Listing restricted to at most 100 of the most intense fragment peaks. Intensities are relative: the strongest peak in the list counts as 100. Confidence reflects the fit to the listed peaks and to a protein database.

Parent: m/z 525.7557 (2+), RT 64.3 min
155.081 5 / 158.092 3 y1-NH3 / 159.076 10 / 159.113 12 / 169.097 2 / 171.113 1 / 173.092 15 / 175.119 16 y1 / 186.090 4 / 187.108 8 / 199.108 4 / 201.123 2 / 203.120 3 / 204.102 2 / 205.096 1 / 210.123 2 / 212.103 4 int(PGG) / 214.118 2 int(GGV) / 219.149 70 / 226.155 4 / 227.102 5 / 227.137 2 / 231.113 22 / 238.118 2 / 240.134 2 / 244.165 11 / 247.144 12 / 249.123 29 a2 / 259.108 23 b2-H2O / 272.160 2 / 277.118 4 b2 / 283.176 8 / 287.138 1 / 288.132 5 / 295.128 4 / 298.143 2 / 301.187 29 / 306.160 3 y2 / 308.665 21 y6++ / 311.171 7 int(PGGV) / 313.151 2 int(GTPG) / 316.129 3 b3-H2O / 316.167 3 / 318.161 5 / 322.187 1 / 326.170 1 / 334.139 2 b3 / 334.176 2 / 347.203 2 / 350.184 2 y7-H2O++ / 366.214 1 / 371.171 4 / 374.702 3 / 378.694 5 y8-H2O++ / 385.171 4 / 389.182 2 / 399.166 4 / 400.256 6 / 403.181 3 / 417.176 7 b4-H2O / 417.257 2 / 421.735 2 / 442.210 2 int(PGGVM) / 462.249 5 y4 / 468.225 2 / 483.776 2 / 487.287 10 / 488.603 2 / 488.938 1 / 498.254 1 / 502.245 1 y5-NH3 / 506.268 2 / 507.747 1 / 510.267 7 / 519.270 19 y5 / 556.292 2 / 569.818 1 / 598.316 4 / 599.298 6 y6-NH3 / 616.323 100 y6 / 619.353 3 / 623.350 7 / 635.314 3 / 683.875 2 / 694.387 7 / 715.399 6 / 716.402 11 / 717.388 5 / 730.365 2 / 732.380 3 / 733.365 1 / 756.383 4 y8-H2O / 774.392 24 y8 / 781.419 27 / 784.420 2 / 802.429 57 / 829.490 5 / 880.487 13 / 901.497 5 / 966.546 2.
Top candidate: EFGTPGGVMR, probability 99%
Modified residues: none | Molecular formula: C45H71N13O14S | Calculated monoisotopic mass: 1049.4964 Da | Precursor error: +0.4 ppm | Intensity explained: 38% | Bond coverage: 7 of 9 | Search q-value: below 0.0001 | Protein match: Oligopeptide ABC transporter, periplasmic oligopeptide-binding protein (SPO0560, Q5LVY4) | Residues: 68-77 | Organism: Ruegeria pomeroyi | Neutral mass: 1049.497 Da
Probably co-isolated: FVSVESVGPK, 2+, precursor 524.79. Ions: y2 244.165, b2 247.144, y3 301.187, b3 334.176, y4 400.256, y5 487.287, y7 715.399, y8 802.429, y9 901.497

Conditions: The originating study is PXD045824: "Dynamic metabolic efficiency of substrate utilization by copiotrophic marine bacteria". Species listed for the study: Alteromonas macleodii and Ruegeria pomeroyi DSS-3. Conditions of this sample: strain: DSS-3; material: cells; medium: acetate. Enzyme: trypsin. The mass spectrometer was Orbitrap Fusion.